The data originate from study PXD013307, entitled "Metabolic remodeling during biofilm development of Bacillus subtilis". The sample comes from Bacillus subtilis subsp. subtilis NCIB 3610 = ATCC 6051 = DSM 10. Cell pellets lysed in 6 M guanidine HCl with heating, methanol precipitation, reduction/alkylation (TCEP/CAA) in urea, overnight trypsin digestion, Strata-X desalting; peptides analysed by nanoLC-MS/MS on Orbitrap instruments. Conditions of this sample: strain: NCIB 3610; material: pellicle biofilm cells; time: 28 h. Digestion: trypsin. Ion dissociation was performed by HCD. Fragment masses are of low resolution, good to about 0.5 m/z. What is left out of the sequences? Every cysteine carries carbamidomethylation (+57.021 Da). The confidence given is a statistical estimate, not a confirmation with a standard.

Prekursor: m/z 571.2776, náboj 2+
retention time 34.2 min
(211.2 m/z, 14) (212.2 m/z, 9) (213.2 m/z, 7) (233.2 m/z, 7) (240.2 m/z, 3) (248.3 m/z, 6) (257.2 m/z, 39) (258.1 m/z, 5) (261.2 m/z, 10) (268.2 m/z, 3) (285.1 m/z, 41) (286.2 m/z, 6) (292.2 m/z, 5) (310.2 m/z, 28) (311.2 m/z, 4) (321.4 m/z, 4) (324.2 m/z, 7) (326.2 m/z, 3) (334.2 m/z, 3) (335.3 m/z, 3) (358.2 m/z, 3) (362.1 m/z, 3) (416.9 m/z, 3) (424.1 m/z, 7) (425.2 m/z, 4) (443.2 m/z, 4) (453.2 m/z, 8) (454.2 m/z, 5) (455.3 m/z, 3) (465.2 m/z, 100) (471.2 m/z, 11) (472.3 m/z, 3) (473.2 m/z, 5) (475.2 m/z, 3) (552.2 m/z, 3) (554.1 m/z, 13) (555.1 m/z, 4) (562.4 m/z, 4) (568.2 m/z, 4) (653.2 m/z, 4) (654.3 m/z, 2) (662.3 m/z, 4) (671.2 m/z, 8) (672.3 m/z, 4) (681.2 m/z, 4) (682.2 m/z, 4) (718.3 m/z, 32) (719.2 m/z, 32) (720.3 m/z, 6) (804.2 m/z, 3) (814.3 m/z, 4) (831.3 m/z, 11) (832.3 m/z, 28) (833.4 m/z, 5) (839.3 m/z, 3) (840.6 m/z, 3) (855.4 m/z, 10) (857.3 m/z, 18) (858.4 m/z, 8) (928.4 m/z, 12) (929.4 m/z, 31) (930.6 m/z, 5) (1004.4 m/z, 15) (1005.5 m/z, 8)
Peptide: HFWTPYYK
Confidence: very strong
Elemental formula: C59H72N12O12; Calculated monoisotopic mass: 1140.5393 Da; Precursor mass error: +1.2 ppm; Matched intensity: 40%; Source protein: Carboxypeptidase 1 (ypwA, P50848); Residues: 310-317; Species: Bacillus subtilis; Order not fixed by the main ion series: T4-P5, Y7-K8
Fragment assignments: 310.2: y2, 473.2: y3, 671.2: y5, 857.3: y6, 1004.4: y7, 285.1: b2, 471.2: b3, 832.3: b6, 292.2: y2-H2O, 839.3: y6-H2O, 453.2: b3-H2O, 554.1: b4-H2O, 814.3: b6-H2O, 257.2: a2, 443.2: a3, 472.3: b3 isotope, 555.1: b4-H2O isotope, 672.3: y5 isotope, 833.4: b6 isotope, 858.4: y6 isotope, 1005.5: y7 isotope